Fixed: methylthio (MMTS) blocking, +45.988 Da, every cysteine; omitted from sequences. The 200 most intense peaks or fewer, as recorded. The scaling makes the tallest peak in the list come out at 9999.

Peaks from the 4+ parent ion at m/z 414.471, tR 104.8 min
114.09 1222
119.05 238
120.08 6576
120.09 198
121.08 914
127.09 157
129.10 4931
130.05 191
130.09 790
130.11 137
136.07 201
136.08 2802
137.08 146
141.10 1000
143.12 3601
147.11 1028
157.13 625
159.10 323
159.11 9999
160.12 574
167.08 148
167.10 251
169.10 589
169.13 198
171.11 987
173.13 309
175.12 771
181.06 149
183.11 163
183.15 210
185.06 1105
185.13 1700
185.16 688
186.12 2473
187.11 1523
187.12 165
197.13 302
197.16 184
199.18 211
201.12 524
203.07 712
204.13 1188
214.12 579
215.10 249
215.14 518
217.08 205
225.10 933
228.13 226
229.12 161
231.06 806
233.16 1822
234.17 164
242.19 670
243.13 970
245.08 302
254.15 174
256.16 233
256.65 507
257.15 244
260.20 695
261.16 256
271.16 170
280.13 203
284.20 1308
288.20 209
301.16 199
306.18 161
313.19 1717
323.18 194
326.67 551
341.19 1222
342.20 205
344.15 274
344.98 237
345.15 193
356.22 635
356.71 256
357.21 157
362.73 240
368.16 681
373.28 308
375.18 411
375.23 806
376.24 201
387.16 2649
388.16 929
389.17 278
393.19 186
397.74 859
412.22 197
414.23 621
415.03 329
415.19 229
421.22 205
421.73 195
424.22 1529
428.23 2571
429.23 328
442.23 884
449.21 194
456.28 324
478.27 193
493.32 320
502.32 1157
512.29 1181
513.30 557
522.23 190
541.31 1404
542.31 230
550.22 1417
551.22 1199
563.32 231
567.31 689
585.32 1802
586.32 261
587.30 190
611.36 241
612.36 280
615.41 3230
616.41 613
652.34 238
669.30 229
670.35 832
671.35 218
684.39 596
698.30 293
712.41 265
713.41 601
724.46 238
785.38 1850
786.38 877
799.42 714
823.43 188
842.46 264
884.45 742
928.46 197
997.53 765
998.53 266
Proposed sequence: SVDDLKLVDELSHGK
Match probability: 99%
Other candidates: nothing close
Calculated mass: 1653.8574 Da
Explained intensity: 34%
Bond coverage: 11 of 14
Protein: 1-(5-phosphoribosyl)-5-[(5-phosphoribosylamino)methylideneamino] imidazole-4-carboxamide isomerase (HIS6, P40545)
Organism: Saccharomyces cerevisiae
Fragment matches:
* 129.10 = y1-H2O
* 130.09 = y1-NH3
* 130.11 = y1-H2O iso1
* 147.11 = y1
* 159.11 = a2
* 160.12 = a2 iso1
* 169.10 = b2-H2O
* 186.12 = y2-H2O
* 187.11 = b2
* 204.13 = y2
* 271.16 = y5++
* 323.18 = y3-H2O
* 326.67 = y6-H2O++
* 341.19 = y3
* 342.20 = y3 iso1
* 344.15 = int DDL
* 357.21 = int DLK
* 428.23 = y4
* 429.23 = y4 iso1
* 456.28 = int KLVD
* 541.31 = y5
* 542.31 = y5 iso1
* 563.32 = y10++
* 652.34 = y6-H2O
* 670.35 = y6
* 671.35 = y6 iso1
* 785.38 = y7
* 786.38 = y7 iso1
* 884.45 = y8
* 997.53 = y9
* 998.53 = y9 iso1

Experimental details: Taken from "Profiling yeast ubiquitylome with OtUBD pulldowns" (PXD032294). Sampled organism(s): Saccharomyces cerevisiae. Recorded for this sample: material: whole cell lysate, affinity pulldown eluate; medium: YPD; time: mid-exponential phase. Peptides were produced with trypsin as the protease. Tandem mass spectra were obtained on Q Exactive.